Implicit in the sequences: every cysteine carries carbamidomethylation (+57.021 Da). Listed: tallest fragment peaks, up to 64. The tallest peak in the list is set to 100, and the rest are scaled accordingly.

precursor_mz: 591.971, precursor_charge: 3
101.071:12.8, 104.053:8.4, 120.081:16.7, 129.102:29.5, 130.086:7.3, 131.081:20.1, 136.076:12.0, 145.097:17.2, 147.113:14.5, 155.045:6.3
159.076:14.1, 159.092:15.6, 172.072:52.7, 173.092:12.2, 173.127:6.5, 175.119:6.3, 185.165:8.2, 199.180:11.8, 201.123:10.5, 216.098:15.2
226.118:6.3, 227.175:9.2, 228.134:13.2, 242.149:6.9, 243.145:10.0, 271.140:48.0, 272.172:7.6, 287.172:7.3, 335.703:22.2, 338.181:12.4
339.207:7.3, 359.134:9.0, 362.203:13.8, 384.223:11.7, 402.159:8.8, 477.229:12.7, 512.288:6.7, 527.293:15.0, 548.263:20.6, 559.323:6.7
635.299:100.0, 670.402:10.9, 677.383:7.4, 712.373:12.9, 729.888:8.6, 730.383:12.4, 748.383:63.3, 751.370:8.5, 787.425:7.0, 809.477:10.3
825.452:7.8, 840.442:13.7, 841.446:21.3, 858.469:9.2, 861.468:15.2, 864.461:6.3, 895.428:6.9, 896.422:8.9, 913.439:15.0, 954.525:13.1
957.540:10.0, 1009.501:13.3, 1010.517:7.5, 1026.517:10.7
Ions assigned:
  101.071 Imm-Q
  129.102 y1-H2O
  130.086 y1-NH3
  131.081 int(GT-CO)
  147.113 y1
  155.045 b2-NH3
  159.076 int(GT)
  172.072 b2
  173.092 y3-NH3^2
  173.127 int(LS-CO)
  199.180 int(LL-CO)
  201.123 int(LS)
  216.098 int(SQ)
  227.175 int(LL)
  242.149 int(IQ)
  243.145 a3
  271.140 b3
  362.203 y3
  384.223 b4
  402.159 int(QGTD)
  477.229 y4
  548.263 y5
  635.299 y6
  748.383 y7
  861.468 y8
  895.428 b9-H2O
  913.439 b9
  1009.501 b10-NH3
  1026.517 b10
Best match: GNVIQGTDQLLSADSQK
Probability correct: 0.99
Other contenders: none
Molecular formula: C73H124N22O29
Theoretical neutral mass: 1772.8905 Da
Cleavages seen: 10 of 16
Neutral mass: 1772.891 Da
Stretches of unproven order: G1-N2, Q5-Q9, S15-Q16

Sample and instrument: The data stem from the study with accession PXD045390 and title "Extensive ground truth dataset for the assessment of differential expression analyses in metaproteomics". Proteins were cut into peptides with trypsin. Tandem mass spectra were obtained on Orbitrap Exploris 480 by means of HCD fragmentation.